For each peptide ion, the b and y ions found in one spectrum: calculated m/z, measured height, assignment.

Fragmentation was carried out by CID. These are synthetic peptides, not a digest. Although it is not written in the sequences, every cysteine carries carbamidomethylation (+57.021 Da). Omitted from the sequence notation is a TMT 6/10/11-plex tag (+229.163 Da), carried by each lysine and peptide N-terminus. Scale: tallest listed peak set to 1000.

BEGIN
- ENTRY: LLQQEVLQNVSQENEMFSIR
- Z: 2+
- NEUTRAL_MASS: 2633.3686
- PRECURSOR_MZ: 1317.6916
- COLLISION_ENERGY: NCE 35
m/z	Relative intensity	Annotation
375.235	25	y3
456.338	215	b2
522.303	89	y4
584.397	316	b3
653.344	228	y5
712.456	354	b4
782.387	89	y6
791.370	38	y13²⁺
841.498	1000	b5
896.429	380	y7
897.446	203	y15²⁺
940.567	924	b6
1025.472	279	y8
1053.651	671	b7
1153.531	203	y9
1181.709	595	b8
1240.563	949	y10
1295.752	291	b9
1339.631	279	y11
1394.820	443	b10
1453.674	607	y12
1481.853	89	b11
1581.733	392	y13
1609.911	76	b12
1694.817	557	y14
1738.954	114	b13
1793.885	266	y15
1852.997	38	b14
1922.928	139	y16
1982.039	63	b15
END

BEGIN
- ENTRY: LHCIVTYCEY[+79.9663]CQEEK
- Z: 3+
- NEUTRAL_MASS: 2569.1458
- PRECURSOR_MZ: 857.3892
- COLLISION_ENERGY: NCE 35
m/z	Relative intensity	Annotation
343.254	10	b1
376.276	80	y1
377.218	30	b4²⁺
461.729	10	y5²⁺
477.276	10	b6²⁺
480.313	20	b2
505.318	60	y2
634.361	50	y3
638.823	20	b8²⁺
640.344	40	b3
703.344	30	b9²⁺
727.780	40	y8²⁺
753.428	40	b4
762.419	50	y4
809.312	60	y9²⁺
824.859	1000	b10²⁺
904.874	50	b11²⁺
909.370	20	y11²⁺
922.450	50	y5
953.544	40	b6
965.912	20	y12²⁺
968.903	70	b12²⁺
1033.425	100	b13²⁺
1045.927	10	y13²⁺
1097.946	30	b14²⁺
1116.607	40	b7
1165.480	30	y6
1276.638	10	b8
1294.522	10	y7
1454.553	10	y8
END

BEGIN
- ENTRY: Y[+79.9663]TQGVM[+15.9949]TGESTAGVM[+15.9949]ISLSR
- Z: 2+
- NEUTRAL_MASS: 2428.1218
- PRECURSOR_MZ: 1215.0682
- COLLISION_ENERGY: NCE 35
m/z	Relative intensity	Annotation
375.235	90	y3
462.267	340	y4
473.200	610	b1
574.248	120	b2
575.351	290	y5
633.822	60	y12²⁺
662.332	140	y13²⁺
702.306	410	b3
712.856	70	y14²⁺
722.387	360	y6
759.328	200	b4
786.374	60	y15²⁺
821.455	180	y7
835.908	70	y16²⁺
858.396	1000	b5
864.419	110	y17²⁺
878.476	650	y8
928.448	60	y18²⁺
949.514	390	y9
978.972	160	y19²⁺
1005.431	360	b6
1050.561	600	y10
1106.479	160	b7
1137.593	920	y11
1163.500	260	b8
1266.636	320	y12
1292.543	680	b9
1323.657	460	y13
1424.705	390	y14
1480.623	50	b11
1551.660	200	b12
1571.740	410	y15
1608.681	140	b13
1670.809	60	y16
1707.750	490	b14
1727.830	250	y17
1854.785	120	b15
1855.889	110	y18
1956.937	100	y19
1967.869	140	b16
END

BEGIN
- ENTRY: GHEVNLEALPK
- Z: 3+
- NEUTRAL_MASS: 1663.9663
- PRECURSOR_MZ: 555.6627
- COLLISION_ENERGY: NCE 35
m/z	Relative intensity	Annotation
237.168	50	y2²⁺
293.710	10	y3²⁺
376.276	30	y1
383.706	60	b5²⁺
440.248	80	b6²⁺
473.328	1000	y2
504.769	300	b7²⁺
540.288	790	b8²⁺
586.413	80	y3
596.830	640	b9²⁺
652.362	20	b4
657.450	90	y4
766.405	10	b5
786.492	30	y5
1079.568	10	b8
1192.652	10	b9
END

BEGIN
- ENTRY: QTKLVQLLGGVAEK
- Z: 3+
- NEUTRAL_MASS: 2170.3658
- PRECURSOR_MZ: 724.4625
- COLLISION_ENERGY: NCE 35
m/z	Relative intensity	Annotation
358.229	20	b1
376.276	130	y1
395.237	20	y6²⁺
408.771	60	b3²⁺
451.779	40	y7²⁺
459.276	10	b2
465.313	140	b4²⁺
505.318	140	y2
514.847	200	b5²⁺
576.355	340	y3
578.876	530	b6²⁺
621.885	110	y10²⁺
635.418	1000	b7²⁺
675.424	90	y4
678.427	100	y11²⁺
691.960	910	b8²⁺
732.445	120	y5
748.982	380	b10²⁺
789.467	610	y6
798.516	400	b11²⁺
816.534	10	b3
834.035	230	b12²⁺
857.056	30	y12²⁺
898.556	130	b13²⁺
902.551	190	y7
907.579	80	y13²⁺
929.618	20	b4
1015.635	90	y8
1028.687	40	b5
1143.693	60	y9
1156.745	20	b6
1242.762	20	y10
1269.829	10	b7
END

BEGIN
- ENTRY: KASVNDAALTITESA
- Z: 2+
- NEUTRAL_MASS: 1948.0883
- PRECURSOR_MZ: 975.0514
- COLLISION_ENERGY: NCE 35
m/z	Relative intensity	Annotation
572.840	220	b7²⁺
587.428	60	b1
608.359	440	b8²⁺
621.309	20	y6
658.465	40	b2
664.901	820	b9²⁺
715.424	840	b10²⁺
734.393	20	y7
745.497	40	b3
771.966	340	b11²⁺
805.430	60	y8
822.490	520	b12²⁺
844.566	60	b4
876.467	40	y9
887.012	600	b13²⁺
930.528	1000	b14²⁺
958.609	60	b5
1073.635	360	b6
1144.673	100	b7
1215.710	240	b8
1328.794	300	b9
1429.842	80	b10
1542.926	40	b11
END

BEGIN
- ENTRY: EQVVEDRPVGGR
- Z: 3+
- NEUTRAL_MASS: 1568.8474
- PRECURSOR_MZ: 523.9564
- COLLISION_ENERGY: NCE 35
m/z	Relative intensity	Annotation
175.119	40	y1
243.145	40	y5²⁺
289.162	50	y3
321.196	920	y6²⁺
359.213	60	b1
378.709	1000	y7²⁺
388.230	30	y4
443.230	10	y8²⁺
485.283	550	y5
487.271	170	b2
492.765	40	y9²⁺
542.299	30	y10²⁺
543.293	320	b7²⁺
586.340	270	b3
606.328	110	y11²⁺
641.384	80	y6
669.864	70	b10²⁺
685.408	180	b4
698.375	220	b11²⁺
814.451	490	b5
929.478	280	b6
END

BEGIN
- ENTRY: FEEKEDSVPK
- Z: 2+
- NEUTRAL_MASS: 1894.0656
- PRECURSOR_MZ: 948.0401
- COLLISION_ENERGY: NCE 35
m/z	Relative intensity	Annotation
376.276	50	y1
377.239	20	b1
473.328	1000	y2
506.281	50	b2
572.397	30	y3
618.829	150	b6²⁺
630.882	90	y7²⁺
635.324	70	b3
659.429	540	y4
662.345	40	b7²⁺
695.403	90	y8²⁺
711.879	70	b8²⁺
759.924	70	y9²⁺
760.406	20	b9²⁺
774.456	80	y5
903.498	60	y6
992.582	60	b4
1121.624	100	b5
1236.651	910	b6
1260.756	70	y7
1323.683	160	b7
1389.799	40	y8
1422.752	650	b8
1518.842	30	y9
1519.804	20	b9
END